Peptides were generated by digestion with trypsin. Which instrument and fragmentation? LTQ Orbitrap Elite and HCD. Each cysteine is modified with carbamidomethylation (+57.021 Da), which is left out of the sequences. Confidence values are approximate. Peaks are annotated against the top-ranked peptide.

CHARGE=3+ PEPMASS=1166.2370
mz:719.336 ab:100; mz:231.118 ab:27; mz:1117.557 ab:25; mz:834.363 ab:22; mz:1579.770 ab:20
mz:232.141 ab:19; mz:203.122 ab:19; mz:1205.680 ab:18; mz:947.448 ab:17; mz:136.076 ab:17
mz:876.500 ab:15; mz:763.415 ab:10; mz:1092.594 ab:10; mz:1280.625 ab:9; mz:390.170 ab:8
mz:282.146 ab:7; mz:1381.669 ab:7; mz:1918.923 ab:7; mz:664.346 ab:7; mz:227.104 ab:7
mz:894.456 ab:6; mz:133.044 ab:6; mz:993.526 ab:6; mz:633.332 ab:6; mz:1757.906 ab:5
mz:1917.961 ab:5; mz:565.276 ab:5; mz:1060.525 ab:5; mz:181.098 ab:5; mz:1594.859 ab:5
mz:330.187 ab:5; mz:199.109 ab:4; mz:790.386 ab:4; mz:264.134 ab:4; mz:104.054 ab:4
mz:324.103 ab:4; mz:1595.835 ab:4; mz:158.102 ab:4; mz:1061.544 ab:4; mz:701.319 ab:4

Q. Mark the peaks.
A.
| m/z | ion |
|---|---|
| 232.141 | y2 +GR |
| 719.336 | y7 |
| 834.363 | y8 +D |
| 947.448 | y9 +L |
| 1060.525 | y10 +L |
| 1117.557 | y11 +G |
| 1280.625 | y12 +Y |
| 1381.669 | y13 +T |
| 1579.770 | y15 +PT |
| 790.386 | y15^2 |
| 231.118 | b2 +MV |
| 330.187 | b3 +V |
| 894.456 | b9 |
| 993.526 | b10 +V |
| 1092.594 | b11 +V |
| 1205.680 | b12 +L |
| 1757.906 | b16 |
| 203.122 | a2 |
| 181.098 | internal-PT-H2O |
| 199.109 | internal-PT |
| 227.104 | internal-PE |
| 324.103 | internal-YC |
| 390.170 | internal-PEY |
| 565.276 | internal-PSSGVH |
| 633.332 | internal-PTTYGL |
| 104.054 | imm. M |
| 133.044 | imm. C(cam) |
| 136.076 | imm. Y |

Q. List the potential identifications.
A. MVVPSSGVHVVLPEYYCPTTYGLLDPSTSDGR
ID confidence: very high, 99%

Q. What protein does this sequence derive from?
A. Glycerol-3-phosphate dehydrogenase (GUT2, A0A1D8PMP1), residues 310 to 341.

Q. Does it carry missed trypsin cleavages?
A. No, none.

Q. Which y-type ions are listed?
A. y2, y7, y8, y9, y10, y11, y12, y13 and y15.